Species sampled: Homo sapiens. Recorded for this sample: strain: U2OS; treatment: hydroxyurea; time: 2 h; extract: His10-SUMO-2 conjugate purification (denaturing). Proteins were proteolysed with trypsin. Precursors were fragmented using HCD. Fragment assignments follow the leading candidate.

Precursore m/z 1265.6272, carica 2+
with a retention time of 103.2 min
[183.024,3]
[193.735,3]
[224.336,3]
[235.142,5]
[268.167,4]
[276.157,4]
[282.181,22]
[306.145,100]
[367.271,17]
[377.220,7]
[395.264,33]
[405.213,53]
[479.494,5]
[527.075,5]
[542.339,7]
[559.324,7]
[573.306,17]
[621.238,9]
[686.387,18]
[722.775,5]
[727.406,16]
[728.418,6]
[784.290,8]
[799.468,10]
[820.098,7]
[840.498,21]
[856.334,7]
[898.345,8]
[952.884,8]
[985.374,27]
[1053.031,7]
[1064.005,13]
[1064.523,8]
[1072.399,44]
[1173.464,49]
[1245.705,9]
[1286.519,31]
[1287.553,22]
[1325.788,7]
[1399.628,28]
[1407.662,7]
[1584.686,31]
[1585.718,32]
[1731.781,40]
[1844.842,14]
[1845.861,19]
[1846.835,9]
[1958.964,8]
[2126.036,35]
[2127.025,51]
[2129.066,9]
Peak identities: {"276.157": "y2 +EK", "621.238": "y5 +DDD", "784.290": "y6 +Y", "898.345": "y7 +N", "985.374": "y8 +S", "1072.399": "y9 +S", "1173.464": "y10 +T", "1286.519": "y11 +L", "1399.628": "y12 +L", "1584.686": "y14 +GQ", "1731.781": "y15 +F", "1844.842": "y16 +I", "2126.036": "y19 +PAL", "306.145": "b2 +(carb)-VY", "405.213": "b3 +V", "573.306": "b5 +PA", "686.387": "b6 +L", "799.468": "b7 +I", "377.220": "a3", "268.167": "internal VPA", "282.181": "internal PAL", "395.264": "internal PALI", "2127.025": "y19 iso1"}
What it could be: {"(carb)-VYVPALIFGQLLTSSNYDDDEK": 0.99}
PTMs: carbamylation on the N-terminus
Mass error: +4.9 ppm
Backbone bonds with an ion: 15 of 21
Organism: Homo sapiens
Order taken from the database: V1-Y2, P4-A5, G9-Q10, E21-K22